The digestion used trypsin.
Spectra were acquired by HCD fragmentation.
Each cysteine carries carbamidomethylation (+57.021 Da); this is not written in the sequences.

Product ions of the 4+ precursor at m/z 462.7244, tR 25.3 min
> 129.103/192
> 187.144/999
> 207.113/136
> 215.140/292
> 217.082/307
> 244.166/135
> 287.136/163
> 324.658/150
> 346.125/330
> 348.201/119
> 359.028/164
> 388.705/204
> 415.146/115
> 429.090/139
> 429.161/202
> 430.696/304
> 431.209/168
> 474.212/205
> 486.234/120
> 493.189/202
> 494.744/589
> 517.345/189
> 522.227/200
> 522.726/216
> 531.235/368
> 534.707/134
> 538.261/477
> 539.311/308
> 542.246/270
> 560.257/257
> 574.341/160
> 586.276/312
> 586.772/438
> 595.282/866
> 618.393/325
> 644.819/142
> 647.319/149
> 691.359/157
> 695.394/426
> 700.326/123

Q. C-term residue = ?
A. Lysine [K].

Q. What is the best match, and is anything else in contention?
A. TLTDEVNSPDSDRRDK
Chance of being right: 99%

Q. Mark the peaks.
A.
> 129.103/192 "y1-H2O"
> 187.144/999 "a2"
> 207.113/136 "unknown"
> 215.140/292 "b2"
> 217.082/307 "int. TD"
> 244.166/135 "unknown"
> 287.136/163 "unknown"
> 324.658/150 "unknown"
> 346.125/330 "int. TDE"
> 348.201/119 "unknown"
> 359.028/164 "unknown"
> 388.705/204 "y6^2+"
> 415.146/115 "int. PDSD"
> 429.090/139 "unknown"
> 429.161/202 "unknown"
> 430.696/304 "unknown"
> 431.209/168 "b4"
> 474.212/205 "unknown"
> 486.234/120 "y8-NH3^2+"
> 493.189/202 "unknown"
> 494.744/589 "y8^2+"
> 517.345/189 "unknown"
> 522.227/200 "unknown"
> 522.726/216 "unknown"
> 531.235/368 "unknown"
> 534.707/134 "unknown"
> 538.261/477 "y9^2+"
> 539.311/308 "unknown"
> 542.246/270 "b5-H2O"
> 560.257/257 "b5"
> 574.341/160 "y4"
> 586.276/312 "y10-H2O^2+"
> 586.772/438 "y10-NH3^2+"
> 595.282/866 "y10^2+"
> 618.393/325 "unknown"
> 644.819/142 "y11^2+"
> 647.319/149 "unknown"
> 691.359/157 "unknown"
> 695.394/426 "unknown"
> 700.326/123 "y12-H2O^2+"